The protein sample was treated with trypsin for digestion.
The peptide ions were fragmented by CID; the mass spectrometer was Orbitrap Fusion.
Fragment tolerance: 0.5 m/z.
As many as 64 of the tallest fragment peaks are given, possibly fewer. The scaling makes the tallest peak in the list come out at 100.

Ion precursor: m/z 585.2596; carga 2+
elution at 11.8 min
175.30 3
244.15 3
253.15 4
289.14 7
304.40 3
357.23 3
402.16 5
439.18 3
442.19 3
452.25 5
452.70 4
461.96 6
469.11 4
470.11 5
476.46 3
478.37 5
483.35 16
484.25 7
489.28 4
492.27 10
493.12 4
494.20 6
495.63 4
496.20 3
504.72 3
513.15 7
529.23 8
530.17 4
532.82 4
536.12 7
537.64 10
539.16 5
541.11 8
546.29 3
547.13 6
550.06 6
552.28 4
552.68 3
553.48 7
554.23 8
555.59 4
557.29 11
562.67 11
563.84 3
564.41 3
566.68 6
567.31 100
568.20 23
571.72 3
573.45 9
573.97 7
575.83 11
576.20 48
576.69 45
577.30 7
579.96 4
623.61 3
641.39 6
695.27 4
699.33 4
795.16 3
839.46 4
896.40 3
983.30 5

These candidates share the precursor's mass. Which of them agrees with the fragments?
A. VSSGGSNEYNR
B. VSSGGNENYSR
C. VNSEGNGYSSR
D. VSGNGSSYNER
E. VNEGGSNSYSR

VSSGGSNEYNR (A).

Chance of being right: 99%
Marked peaks: y1 = 175.30, y2 = 289.14, y3 = 452.25, y9-18(2+) = 483.35, y9(2+) = 492.27, p-18(2+) = 576.20, y5 = 695.27, y7 = 839.46, y8 = 896.40